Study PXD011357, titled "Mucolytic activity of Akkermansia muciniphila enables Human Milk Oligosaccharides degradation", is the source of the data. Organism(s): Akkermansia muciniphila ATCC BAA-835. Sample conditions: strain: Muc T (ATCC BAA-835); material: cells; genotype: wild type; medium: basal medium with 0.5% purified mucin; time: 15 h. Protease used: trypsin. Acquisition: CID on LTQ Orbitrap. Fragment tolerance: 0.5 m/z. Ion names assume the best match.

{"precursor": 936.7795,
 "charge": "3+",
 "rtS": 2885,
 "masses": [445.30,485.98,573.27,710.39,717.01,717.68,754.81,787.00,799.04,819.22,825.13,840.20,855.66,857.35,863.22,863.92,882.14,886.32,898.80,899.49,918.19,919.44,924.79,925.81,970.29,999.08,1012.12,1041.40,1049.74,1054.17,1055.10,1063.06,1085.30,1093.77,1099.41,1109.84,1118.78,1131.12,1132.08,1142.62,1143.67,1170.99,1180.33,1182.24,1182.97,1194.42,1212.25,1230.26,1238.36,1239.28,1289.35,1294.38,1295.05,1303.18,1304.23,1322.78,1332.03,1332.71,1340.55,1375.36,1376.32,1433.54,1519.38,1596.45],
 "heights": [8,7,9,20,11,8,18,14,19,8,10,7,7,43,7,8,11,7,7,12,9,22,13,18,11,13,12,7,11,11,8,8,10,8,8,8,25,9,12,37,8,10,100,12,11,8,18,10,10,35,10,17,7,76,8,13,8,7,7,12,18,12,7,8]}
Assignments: 445.30 y4+; 573.27 y5+; 710.39 y6+; 717.68 y13++; 754.81 y20+++; 787.00 y21+++; 799.04 y14++; 840.20 y7-NH3+; 855.66 y15++; 857.35 y7+; 898.80 y16++; 970.29 y8+; 999.08 y18++; 1012.12 b9+; 1049.74 b19++; 1063.06 y19++; 1085.30 y9+; 1099.41 b10+; 1118.78 b20++; 1142.62 y10+; 1143.67 y10+ M+1; 1170.99 y21-H2O++; 1180.33 y21++; 1182.24 b21++; 1194.42 b11-H2O+; 1212.25 b11+; 1239.28 b22++; 1289.35 y11+; 1303.18 b23++; 1332.03 b24++; 1375.36 b12+; 1376.32 y12+; 1433.54 y13+; 1519.38 b14+; 1596.45 y14+
Rank 1: YGDNPHQEASLYGSFGDIFHQLQGK
Confidence: 90%
Other contenders: none
Mods: none; Elemental formula: C126H178N34O40; Calculated mass: 2807.2940 Da; Intensity explained: 68%; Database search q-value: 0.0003; Protein match: Bifunctional purine biosynthesis protein PurH (purH, B2URE6); Taxon: Akkermansia muciniphila; Observed mass: 2807.317 Da; Residues the ladder does not order: Y1-N4, E8-A9